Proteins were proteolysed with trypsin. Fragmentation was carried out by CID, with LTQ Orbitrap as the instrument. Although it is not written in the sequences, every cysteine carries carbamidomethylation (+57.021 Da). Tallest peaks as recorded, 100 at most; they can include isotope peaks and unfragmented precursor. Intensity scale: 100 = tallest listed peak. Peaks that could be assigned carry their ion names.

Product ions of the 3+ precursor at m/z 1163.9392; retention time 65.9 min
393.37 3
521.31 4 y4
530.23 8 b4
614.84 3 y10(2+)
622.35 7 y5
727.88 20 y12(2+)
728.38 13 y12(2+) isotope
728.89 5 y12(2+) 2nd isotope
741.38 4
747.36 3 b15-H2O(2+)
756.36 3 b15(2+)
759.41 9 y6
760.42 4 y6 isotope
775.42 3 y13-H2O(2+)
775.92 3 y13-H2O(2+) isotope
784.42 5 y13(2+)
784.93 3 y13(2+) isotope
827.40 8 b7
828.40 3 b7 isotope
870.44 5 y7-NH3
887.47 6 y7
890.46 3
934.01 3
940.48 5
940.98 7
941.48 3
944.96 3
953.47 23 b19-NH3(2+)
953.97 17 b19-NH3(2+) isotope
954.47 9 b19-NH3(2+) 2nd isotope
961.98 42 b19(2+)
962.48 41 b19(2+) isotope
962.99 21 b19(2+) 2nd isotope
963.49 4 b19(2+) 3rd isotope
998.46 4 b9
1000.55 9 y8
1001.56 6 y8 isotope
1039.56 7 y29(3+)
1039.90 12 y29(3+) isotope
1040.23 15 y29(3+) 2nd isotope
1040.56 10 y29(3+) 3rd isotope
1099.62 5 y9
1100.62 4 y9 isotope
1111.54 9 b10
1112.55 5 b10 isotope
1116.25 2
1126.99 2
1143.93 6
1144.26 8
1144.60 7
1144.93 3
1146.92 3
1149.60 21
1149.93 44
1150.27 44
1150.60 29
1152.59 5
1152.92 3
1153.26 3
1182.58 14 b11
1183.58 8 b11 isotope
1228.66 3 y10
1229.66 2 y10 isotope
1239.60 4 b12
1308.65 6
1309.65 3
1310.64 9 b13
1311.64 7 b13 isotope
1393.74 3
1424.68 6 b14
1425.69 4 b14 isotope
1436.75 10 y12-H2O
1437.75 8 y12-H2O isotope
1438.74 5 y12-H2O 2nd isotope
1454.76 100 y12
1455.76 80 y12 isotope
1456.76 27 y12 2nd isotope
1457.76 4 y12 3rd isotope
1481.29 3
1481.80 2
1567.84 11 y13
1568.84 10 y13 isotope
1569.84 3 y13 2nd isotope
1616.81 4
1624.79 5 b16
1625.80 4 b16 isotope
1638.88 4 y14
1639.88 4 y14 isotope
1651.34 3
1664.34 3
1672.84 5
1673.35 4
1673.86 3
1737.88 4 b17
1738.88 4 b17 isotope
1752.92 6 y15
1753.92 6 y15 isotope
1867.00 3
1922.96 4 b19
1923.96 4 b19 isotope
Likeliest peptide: [Carbamyl]-TNDRPSIGNLAGANSLLNALPEEVIQHTFNLK (60%)
Neutral mass: 3488.796 Da